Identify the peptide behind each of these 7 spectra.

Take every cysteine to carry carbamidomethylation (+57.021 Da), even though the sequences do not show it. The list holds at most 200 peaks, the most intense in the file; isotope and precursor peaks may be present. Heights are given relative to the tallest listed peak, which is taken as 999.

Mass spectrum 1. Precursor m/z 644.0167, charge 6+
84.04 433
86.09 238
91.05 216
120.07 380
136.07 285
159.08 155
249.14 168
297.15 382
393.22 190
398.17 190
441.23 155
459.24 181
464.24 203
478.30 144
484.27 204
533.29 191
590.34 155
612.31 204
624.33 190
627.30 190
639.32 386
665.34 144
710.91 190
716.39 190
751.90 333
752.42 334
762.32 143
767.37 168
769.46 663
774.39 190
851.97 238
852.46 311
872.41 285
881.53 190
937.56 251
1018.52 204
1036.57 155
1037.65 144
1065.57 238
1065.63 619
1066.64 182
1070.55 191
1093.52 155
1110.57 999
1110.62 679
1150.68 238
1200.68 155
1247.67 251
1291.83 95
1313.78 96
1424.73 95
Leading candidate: LASLRDLPAQLLELYQQGFSLAALHPFVQPTHER
Assignment confidence: 0.90
Ions assigned: {"441.23": "y_3", "624.33": "y_10^2", "639.32": "y_5", "710.91": "b_13^2", "716.39": "y_12^2", "751.90": "y_13^2", "752.42": "b_7-NH3", "767.37": "y_6", "769.46": "b_7", "851.97": "y_15^2", "852.46": "y_15^2 iso1", "937.56": "b_9", "1065.63": "b_10", "1066.64": "b_10 iso1", "1110.57": "y_9"}

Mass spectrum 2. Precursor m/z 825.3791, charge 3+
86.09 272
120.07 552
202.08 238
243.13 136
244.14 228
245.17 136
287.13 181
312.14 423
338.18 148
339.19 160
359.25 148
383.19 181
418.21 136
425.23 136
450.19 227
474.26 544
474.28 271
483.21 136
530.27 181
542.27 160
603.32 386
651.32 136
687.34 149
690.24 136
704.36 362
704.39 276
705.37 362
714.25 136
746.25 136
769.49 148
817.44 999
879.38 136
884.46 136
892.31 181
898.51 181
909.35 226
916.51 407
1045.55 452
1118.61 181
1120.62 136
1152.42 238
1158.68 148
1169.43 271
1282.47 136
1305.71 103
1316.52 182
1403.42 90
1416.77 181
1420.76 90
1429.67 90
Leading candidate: NSEGDENYMEFLEVLTEGLER
Assignment confidence: 0.90
Ions assigned: {"287.13": "y_2-NH3", "474.26": "y_4", "603.32": "y_5", "687.34": "y_6-NH3", "704.36": "y_6", "746.25": "b_7", "817.44": "y_7", "892.31": "b_8-NH3", "898.51": "y_8-H2O", "916.51": "y_8", "1045.55": "y_9", "1305.71": "y_11", "1416.77": "y_12-H2O"}

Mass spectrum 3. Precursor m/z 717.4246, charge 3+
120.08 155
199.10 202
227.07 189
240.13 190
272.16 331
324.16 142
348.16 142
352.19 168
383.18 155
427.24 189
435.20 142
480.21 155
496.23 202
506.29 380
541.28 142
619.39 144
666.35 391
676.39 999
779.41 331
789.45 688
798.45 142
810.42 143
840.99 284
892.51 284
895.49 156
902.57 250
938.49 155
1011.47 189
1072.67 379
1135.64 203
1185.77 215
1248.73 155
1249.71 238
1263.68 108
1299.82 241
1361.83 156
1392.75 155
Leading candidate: VSALVPFHNLGLLIGLFSPR
Assignment confidence: 0.90
Ions assigned: {"120.08": "F immonium", "240.13": "b_3-H2O", "272.16": "int(SAL)", "506.29": "y_4", "666.35": "int(PFHNLG)", "676.39": "y_6", "789.45": "y_7", "840.99": "y_15^2", "902.57": "y_8", "1072.67": "y_10", "1135.64": "b_11", "1185.77": "y_11", "1248.73": "b_12", "1299.82": "y_12", "1361.83": "b_13"}

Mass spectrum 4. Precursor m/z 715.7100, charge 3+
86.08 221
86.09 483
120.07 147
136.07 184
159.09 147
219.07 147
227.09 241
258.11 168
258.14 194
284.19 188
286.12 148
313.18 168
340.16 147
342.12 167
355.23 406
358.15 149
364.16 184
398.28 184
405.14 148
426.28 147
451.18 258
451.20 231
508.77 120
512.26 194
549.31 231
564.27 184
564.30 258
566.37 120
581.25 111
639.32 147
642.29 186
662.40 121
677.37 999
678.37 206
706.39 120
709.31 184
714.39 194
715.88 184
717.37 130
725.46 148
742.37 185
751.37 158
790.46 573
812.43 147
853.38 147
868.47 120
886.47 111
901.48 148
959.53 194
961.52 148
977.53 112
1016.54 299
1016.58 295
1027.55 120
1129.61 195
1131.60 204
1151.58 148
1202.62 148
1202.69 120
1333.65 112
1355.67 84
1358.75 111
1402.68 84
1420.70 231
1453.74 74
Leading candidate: GILAIAWSMADPELLLSCGK
Assignment confidence: 0.90
Ions assigned: {"86.09": "L/I immonium", "355.23": "b_4", "451.20": "y_4", "508.77": "y_9^2", "564.30": "y_5", "677.37": "y_6", "790.46": "y_7", "901.48": "y_8-H2O", "1016.54": "y_9", "1202.62": "y_11", "1333.65": "y_12", "1355.67": "b_13", "1402.68": "y_13-H2O", "1420.70": "y_13"}

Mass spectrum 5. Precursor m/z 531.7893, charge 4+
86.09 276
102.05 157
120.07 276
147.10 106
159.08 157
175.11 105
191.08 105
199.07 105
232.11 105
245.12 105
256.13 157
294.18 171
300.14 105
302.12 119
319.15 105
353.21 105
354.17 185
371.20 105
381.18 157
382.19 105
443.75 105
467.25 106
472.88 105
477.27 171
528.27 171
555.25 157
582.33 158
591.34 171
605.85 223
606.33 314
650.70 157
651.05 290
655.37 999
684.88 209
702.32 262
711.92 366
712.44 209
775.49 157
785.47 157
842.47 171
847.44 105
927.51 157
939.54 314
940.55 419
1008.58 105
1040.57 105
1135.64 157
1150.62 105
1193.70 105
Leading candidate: SSPPWFIVDRPFLFFIR
Assignment confidence: 0.90
Ions assigned: {"86.09": "L/I immonium", "371.20": "int(VDR)", "555.25": "b_5", "582.33": "y_4", "605.85": "y_9^2", "650.70": "y_15^3", "655.37": "y_10^2", "702.32": "b_6", "711.92": "y_11^2", "939.54": "y_7"}

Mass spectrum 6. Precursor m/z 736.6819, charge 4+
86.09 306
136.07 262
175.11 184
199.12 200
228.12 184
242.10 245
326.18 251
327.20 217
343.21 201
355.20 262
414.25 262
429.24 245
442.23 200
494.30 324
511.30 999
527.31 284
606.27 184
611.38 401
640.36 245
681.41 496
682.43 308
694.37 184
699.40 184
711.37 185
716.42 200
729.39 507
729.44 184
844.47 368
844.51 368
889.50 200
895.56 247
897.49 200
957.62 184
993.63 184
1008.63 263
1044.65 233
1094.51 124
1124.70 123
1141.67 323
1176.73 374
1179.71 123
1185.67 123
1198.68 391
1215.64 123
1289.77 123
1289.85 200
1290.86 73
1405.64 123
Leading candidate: LQETSVAPFALPTVSLLPAITLGLPAPAR
Assignment confidence: 0.90
Ions assigned: {"199.12": "y_4-NH3^2", "326.18": "y_3-NH3", "343.21": "y_3", "355.20": "int(SVAP)", "414.25": "y_4", "511.30": "y_5", "611.38": "int(PTVSLL)", "681.41": "y_7", "711.37": "b_7-H2O", "729.39": "b_7", "1008.63": "y_10", "1176.73": "y_12", "1289.77": "y_13"}

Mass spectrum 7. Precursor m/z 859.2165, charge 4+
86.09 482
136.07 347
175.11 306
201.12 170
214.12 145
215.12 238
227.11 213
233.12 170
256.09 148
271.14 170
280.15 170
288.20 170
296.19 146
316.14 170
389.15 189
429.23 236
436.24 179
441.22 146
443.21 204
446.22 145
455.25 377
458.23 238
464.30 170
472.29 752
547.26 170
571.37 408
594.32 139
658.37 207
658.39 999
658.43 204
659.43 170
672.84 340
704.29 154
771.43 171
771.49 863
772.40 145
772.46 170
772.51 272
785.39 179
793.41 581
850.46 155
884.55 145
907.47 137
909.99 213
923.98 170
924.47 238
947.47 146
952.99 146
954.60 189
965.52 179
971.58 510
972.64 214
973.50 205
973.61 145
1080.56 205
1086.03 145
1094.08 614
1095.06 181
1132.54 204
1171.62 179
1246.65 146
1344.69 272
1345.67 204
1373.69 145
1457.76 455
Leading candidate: VLSDLLGHENHEIQPYVNGALYSILSVPSIR
Assignment confidence: 0.90
Ions assigned: {"288.20": "y_2", "472.29": "y_4", "571.37": "y_5", "658.39": "y_6", "672.84": "b_12^2", "771.49": "y_7", "793.41": "b_14^2", "884.55": "y_8", "971.58": "y_9", "1344.69": "b_12", "1457.76": "b_13"}

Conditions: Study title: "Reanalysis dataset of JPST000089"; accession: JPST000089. Organism of origin: Homo sapiens. Fibroblast protein digest analysed without prefractionation on a 2 m monolithic silica C18 capillary column, TripleTOF 5600; searched with ProteinPilot, X!Tandem and Comet against UniProt/Swiss-Prot human, 1% FDR by target-decoy. Digest: trypsin. Run on TripleTOF 5600.